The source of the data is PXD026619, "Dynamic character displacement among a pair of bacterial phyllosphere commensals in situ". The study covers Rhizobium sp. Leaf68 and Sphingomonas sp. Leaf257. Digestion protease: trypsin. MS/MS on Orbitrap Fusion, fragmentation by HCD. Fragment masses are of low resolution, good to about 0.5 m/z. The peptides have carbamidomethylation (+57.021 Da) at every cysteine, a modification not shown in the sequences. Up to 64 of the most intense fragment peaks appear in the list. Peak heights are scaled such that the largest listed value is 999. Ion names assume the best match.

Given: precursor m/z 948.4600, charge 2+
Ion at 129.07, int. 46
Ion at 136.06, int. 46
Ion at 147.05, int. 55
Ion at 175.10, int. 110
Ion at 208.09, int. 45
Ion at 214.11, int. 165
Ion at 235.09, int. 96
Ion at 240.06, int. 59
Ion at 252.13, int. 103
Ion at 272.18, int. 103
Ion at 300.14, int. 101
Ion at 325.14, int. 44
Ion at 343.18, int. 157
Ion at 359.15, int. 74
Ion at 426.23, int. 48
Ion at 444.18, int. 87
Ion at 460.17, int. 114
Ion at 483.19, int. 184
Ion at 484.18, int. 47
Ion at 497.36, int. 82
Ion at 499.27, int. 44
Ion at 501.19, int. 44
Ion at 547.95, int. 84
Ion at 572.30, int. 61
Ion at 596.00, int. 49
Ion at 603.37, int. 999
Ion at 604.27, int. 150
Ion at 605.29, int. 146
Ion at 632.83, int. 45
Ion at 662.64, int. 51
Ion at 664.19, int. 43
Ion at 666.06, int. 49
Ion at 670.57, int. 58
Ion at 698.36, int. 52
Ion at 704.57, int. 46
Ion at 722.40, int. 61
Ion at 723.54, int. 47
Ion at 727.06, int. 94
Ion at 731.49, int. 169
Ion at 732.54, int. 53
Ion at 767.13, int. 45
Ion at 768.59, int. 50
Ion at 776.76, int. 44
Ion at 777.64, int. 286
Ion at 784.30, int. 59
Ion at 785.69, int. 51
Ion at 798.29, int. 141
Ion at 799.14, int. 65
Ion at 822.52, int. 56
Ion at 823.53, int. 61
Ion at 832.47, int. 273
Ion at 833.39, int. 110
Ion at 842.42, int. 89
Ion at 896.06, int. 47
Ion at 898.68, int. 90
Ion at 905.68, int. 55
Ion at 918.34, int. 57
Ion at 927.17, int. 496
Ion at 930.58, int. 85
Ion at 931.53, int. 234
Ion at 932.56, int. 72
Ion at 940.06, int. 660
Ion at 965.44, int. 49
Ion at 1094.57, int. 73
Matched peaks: 175.10 (y1 +R) | 272.18 (y2 +P) | 359.15 (y3 +S) | 603.37 (y5 +PF) | 731.49 (y6 +K) | 832.47 (y7 +T) | 931.53 (y8 +V) | 1094.57 (y9 +Y) | 547.95 (y9++) | 698.36 (y12++ +ADD) | 727.06 (y13++ +G) | 777.64 (y14++ +T) | 898.68 (y16++ +LE) | 214.11 (b2 +(carb)-GL) | 343.18 (b3 +E) | 444.18 (b4 +T) | 501.19 (b5 +G) | 572.30 (b6 +A) | 965.44 (b9 +DDY) | 325.14 (b3-H2O) | 426.23 (b4-H2O) | 483.19 (b5-H2O) | 784.30 (b8-H2O) | 136.06 (Imm-Y) | 604.27 (y5 13C) | 732.54 (y6 13C) | 833.39 (y7 13C) | 932.56 (y8 13C)
Rank 1: (carb)-GLETGADDYVTKPFSPR (0.85)
Modifications: carbamylation on the N-terminus | Elemental formula: C83H126N22O29 | Theoretical neutral mass: 1894.9061 Da | Explained intensity: 54% | Cleavages seen: 14 of 16 | Order not fixed by the main ion series: P13-F14